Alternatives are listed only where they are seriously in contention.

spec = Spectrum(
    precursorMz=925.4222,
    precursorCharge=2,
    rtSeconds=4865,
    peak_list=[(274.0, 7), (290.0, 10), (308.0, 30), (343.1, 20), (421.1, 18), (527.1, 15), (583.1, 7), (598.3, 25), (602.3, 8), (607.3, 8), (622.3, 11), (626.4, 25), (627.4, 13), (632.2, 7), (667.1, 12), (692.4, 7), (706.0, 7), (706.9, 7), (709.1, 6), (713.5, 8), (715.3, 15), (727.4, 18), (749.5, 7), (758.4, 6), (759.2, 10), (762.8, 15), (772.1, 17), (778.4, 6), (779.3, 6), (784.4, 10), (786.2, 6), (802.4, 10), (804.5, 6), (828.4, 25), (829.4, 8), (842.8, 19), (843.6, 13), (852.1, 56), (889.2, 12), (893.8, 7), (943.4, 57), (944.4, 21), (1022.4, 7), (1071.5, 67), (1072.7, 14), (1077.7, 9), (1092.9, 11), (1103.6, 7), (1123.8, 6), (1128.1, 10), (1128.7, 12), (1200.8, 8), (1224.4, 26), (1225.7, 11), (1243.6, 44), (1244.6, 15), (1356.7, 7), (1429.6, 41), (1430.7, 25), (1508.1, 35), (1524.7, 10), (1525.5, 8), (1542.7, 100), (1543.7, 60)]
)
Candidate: VSRPSVTTDQGDWLC(cam)E - 99%
Share of listed intensity explained: 70%
Bond coverage: 11 of 15
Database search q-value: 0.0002
Order not fixed by the main ion series: V1-R3, P4-S5, G11-D12
Interpreted peaks:
290.0 y2-H2O
308.0 y2
343.1 b3
421.1 y3
527.1 b5
598.3 a6
607.3 y4
622.3 b12^2+
626.4 b6
627.4 b6 M+1
715.3 b13^2+
727.4 b7
779.3 y6
828.4 b8
829.4 b8 M+1
852.1 b15^2+
943.4 b9
944.4 b9 M+1
1022.4 y8
1071.5 b10
1072.7 b10 M+1
1224.4 y10
1243.6 b12
1244.6 b12 M+1
1429.6 b13
1430.7 b13 M+1
1524.7 b14-H2O
1525.5 b14-H2O M+1
1542.7 b14
1543.7 b14 M+1

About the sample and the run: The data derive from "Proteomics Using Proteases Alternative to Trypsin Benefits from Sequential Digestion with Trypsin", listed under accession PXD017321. Derived from Schizosaccharomyces pombe OY26. Sample conditions: strain: oy26; material: whole cell lysate; extract: in-gel digest with GluC. Enzyme: Glu-C. Spectra from LTQ Orbitrap Elite, fragmentation method CID. Expect fragment mass errors of up to 0.5 m/z.